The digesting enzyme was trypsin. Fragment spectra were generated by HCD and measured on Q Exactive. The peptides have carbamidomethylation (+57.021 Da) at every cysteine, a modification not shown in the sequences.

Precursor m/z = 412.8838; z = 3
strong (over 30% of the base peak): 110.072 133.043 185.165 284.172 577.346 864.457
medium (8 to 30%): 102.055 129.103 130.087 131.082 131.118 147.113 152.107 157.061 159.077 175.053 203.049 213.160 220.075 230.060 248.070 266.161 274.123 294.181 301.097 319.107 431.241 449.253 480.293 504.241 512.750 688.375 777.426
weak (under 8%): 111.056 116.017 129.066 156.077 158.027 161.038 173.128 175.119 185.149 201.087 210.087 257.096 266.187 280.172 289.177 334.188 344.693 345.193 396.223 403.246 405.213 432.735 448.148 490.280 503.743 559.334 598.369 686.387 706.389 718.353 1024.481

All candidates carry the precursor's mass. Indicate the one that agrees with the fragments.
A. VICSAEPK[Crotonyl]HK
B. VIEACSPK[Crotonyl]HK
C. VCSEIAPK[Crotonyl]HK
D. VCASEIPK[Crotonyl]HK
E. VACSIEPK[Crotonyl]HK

Choose A, VICSAEPK[Crotonyl]HK. Matched b and y ions by option: 12 for A, 8 for B, 5 for C, 5 for D and 6 for E.

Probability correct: 0.99
Fragment matches: 102.055 = imm. E, 110.072 = imm. H, 129.103 = y1-H2O, 130.087 = y1-NH3, 131.082 = internal SA-CO, 133.043 = imm. C(cam), 147.113 = y1, 159.077 = internal SA, 185.165 = a2, 201.087 = internal AE, 213.160 = b2, 220.075 = internal CS-CO, 230.060 = internal CS-H2O, 248.070 = internal CS, 266.161 = y2-H2O, 266.187 = internal PK[Crotonyl]-CO, 274.123 = internal IC, 284.172 = y2, 289.177 = y4++, 294.181 = internal PK[Crotonyl], 301.097 = internal CSA-H2O, 319.107 = internal CSA, 334.188 = internal K[Crotonyl]H, 344.693 = y5-H2O++, 345.193 = a3, 431.241 = internal PK[Crotonyl]H, 432.735 = y7++, 448.148 = internal CSAE, 480.293 = y3, 503.743 = y8-H2O++, 512.750 = y8++, 559.334 = y4-H2O, 577.346 = y4, 688.375 = y5-H2O, 706.389 = y5, 777.426 = y6, 864.457 = y7, 1024.481 = y8